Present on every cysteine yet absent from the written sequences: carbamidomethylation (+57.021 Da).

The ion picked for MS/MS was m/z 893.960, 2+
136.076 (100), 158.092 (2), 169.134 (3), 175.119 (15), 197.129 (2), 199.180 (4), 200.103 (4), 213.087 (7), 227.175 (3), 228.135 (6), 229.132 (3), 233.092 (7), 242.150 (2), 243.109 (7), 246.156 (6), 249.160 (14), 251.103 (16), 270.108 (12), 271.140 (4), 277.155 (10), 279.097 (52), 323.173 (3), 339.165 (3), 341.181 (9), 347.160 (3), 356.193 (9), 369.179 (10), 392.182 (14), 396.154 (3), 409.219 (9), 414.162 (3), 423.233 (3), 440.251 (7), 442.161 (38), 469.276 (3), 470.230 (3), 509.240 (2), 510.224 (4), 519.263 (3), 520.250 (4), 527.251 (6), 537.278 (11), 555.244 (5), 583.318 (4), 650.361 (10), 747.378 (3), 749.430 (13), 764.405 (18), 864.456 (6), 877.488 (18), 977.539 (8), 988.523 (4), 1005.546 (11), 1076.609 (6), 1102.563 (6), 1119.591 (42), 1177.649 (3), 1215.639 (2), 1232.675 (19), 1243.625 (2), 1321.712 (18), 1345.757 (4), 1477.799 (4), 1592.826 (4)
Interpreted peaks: 136.076 is imm(Y), 279.097 is b2, 1119.591 is y9, 442.161 is b3, 1232.675 is y10, 877.488 is y7, 764.405 is y6, 251.103 is a2, 175.119 is y1, 249.160 is int(YL-28), 392.182 is int(DYL), 537.278 is y4, 1005.546 is y8, 277.155 is int(YL), 650.361 is y5, 356.193 is int(INQ), 409.219 is y3, 243.109 is int(NQ), 246.156 is y2, 527.251 is a4, 1102.563 is y9-17, 228.135 is int(IN), 555.244 is b4, 988.523 is y8-17, 1345.757 is y11, 520.250 is y4-17, 199.180 is int(LI-28), 469.276 is int(LINQ), 519.263 is y4-18, 747.378 is y6-17, 414.162 is a3, 229.132 is y2-17, 227.175 is int(LI), 158.092 is y1-17, 1215.639 is y10-17, 242.150 is int(QL)
ID: YDYLINQLNIQYAR, confident
Chemical formula: C82H123N21O24 | Theoretical neutral mass: 1785.9050 Da | Share of listed intensity explained: 76% | Cleavages seen: 12 of 13 | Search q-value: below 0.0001 | Source protein: Outer membrane protein TolC (tolC, B4EW37) | Residues: 413-426 | Organism: Proteus mirabilis | Precursor neutral mass: 1785.905 Da | Stretches of unproven order: Y1-D2

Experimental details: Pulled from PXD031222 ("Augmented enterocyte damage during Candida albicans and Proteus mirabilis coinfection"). Species in the dataset: Candida albicans and Proteus mirabilis HI4320. The protease here was trypsin. The mass spectrometer used for acquisition was Q Exactive HF.